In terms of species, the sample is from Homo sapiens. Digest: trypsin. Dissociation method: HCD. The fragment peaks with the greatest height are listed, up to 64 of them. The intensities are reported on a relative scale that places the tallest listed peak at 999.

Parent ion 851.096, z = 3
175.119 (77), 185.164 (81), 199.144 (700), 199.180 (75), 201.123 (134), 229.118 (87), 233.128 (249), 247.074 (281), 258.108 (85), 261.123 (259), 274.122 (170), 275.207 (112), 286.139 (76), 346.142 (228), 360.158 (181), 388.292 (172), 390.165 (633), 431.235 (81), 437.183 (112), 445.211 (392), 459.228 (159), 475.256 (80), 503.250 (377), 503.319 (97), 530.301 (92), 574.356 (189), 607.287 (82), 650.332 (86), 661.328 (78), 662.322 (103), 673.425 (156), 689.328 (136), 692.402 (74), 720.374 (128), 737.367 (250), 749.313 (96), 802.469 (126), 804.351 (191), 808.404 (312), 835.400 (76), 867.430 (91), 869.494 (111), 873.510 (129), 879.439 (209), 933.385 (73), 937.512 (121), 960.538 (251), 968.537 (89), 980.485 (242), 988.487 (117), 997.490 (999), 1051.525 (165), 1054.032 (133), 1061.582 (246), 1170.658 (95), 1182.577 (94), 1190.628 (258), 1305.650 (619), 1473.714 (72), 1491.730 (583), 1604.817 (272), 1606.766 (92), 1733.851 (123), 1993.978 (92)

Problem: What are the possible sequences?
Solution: VVMDIPYELWN(+0.98)ETSAEVADLKK
Probability correct: 0.99

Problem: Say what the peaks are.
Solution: 275.207 [y2]; 388.292 [y3]; 503.319 [y4]; 574.356 [y5]; 673.425 [y6]; 802.469 [y7]; 873.510 [y8]; 960.538 [y9]; 1061.582 [y10]; 1190.628 [y11]; 1305.650 [y12]; 1491.730 [y13]; 1604.817 [y14]; 1733.851 [y15]; 867.430 [y15^2]; 1993.978 [y17]; 997.490 [y17^2]; 1054.032 [y18^2]; 199.144 [b2]; 445.211 [b4]; 1473.714 [y13-H2O]; 737.367 [y13-H2O^2]; 988.487 [y17-H2O^2]; 201.123 [internal-DI-CO]; 229.118 [internal-DI]; 233.128 [internal-PY-CO]; 247.074 [internal-MD]; 261.123 [internal-PY]; 286.139 [internal-VAD]; 346.142 [internal-VMD]; 360.158 [internal-MDI]; 390.165 [internal-PYE]; 459.228 [internal-VMDI]; 503.250 [internal-IPYE]; 689.328 [internal-PYELW]; 804.351 [internal-PYELWN(+0.98)]

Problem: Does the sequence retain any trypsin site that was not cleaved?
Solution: Yes, 1; the enzyme did not cut after K21.

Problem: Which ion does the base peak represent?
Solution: The m/z 997.490 peak is y17^2, meaning the last 17 residues (PYELWNETSAEVADLKK), charge 2+.